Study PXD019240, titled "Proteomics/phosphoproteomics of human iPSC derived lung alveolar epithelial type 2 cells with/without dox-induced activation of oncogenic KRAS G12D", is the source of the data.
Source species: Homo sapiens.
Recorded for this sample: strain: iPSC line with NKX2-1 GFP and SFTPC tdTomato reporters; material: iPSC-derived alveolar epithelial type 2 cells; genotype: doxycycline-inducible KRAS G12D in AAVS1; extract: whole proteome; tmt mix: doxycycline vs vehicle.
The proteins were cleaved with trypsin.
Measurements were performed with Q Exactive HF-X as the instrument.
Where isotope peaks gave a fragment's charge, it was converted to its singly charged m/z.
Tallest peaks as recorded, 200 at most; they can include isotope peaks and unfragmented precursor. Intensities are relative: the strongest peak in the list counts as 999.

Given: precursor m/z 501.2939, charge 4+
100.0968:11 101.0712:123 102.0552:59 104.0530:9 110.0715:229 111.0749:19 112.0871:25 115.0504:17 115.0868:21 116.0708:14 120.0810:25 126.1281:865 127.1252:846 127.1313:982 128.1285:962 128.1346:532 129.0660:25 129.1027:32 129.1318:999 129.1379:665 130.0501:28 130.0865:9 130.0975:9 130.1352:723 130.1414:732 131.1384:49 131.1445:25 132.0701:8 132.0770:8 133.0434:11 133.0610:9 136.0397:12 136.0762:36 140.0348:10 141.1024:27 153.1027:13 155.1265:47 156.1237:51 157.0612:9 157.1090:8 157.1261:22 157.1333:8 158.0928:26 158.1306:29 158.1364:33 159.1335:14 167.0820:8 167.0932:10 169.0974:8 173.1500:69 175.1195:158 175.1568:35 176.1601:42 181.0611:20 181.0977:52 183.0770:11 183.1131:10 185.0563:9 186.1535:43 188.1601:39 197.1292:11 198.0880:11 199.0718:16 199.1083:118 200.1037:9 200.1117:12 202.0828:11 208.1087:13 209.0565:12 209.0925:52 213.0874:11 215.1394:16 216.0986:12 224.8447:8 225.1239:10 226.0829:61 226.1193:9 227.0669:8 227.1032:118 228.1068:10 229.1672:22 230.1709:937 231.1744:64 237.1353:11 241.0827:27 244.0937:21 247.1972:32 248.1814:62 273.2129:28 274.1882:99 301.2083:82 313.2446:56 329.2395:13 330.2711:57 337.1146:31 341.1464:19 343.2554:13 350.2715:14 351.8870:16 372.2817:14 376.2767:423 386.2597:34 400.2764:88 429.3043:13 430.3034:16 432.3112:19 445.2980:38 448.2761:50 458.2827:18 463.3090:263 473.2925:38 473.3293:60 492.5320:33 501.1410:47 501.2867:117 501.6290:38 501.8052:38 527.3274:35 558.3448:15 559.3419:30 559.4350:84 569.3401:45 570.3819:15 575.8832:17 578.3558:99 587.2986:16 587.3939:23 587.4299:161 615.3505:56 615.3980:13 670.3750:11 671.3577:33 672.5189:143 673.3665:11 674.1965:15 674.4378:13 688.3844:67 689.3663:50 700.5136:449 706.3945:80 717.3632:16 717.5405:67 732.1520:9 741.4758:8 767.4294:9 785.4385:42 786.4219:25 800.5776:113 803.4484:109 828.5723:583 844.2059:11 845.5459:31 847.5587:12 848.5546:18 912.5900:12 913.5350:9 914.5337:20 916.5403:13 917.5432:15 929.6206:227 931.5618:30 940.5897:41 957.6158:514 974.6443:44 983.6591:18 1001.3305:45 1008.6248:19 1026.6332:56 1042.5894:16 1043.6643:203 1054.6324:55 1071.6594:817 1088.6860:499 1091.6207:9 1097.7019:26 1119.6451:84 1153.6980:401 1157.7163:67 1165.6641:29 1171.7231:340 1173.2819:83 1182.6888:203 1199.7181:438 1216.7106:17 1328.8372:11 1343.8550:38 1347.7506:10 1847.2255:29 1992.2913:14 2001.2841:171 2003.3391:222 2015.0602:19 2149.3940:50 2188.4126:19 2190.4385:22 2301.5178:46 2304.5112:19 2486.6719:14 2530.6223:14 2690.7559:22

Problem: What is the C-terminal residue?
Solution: That is lysine (K).

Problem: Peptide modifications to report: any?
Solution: Yes, the peptide bears a TMT 6/10/11-plex tag on the N-terminus, a TMT 6/10/11-plex tag on K1 and a TMT 6/10/11-plex tag on K11.

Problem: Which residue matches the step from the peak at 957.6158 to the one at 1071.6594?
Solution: Observed difference: 114.0436. Matching residue: asparagine (N). Residue mass: 114.0429.

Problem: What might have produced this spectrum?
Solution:
1. (tmt)-K(tmt)IQENQPENSK(tmt) - 99%

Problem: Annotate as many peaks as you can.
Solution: 376.2767 (y1); 463.3090 (y2); 706.3945 (y4); 803.4484 (y5); 587.4299 (b1); 700.5136 (b2); 828.5723 (b3); 957.6158 (b4); 1071.6594 (b5); 1199.7181 (b6); 445.2980 (y2-H2O); 559.3419 (y3-H2O); 688.3844 (y4-H2O); 689.3663 (y4-NH3); 785.4385 (y5-H2O); 786.4219 (y5-NH3); 940.5897 (b4-NH3); 1054.6324 (b5-NH3); 527.3274 (b5-H2O²⁺); 1182.6888 (b6-NH3); 559.4350 (a1); 672.5189 (a2); 800.5776 (a3); 929.6206 (a4); 1043.6643 (a5); 1171.7231 (a6); 199.1083 (internal-PE-CO); 202.0828 (internal-NS); 209.0925 (internal-PE-H2O); 216.0986 (internal-EN-CO); 226.0829 (internal-EN-H2O); 226.1193 (internal-QP); 227.1032 (internal-PE); 244.0937 (internal-EN); 341.1464 (internal-PEN); 101.0712 (Imm-Q); 102.0552 (Imm-E); 230.1709 (tag ion); 126.1281 (reporter ion); 127.1252 (reporter ion); 127.1313 (reporter ion); 128.1285 (reporter ion); 128.1346 (reporter ion); 129.1318 (reporter ion); 129.1379 (reporter ion); 130.1352 (reporter ion); 130.1414 (reporter ion); 131.1384 (reporter ion); 131.1445 (reporter ion); 200.1117 (internal-PE-CO+i); 228.1068 (internal-PE+i); 231.1744 (tag ion+i)

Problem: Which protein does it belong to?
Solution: Dystonin (DST, Q03001), residues 1315 to 1325.

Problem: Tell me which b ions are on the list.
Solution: b1, b2, b3, b4, b5 and b6.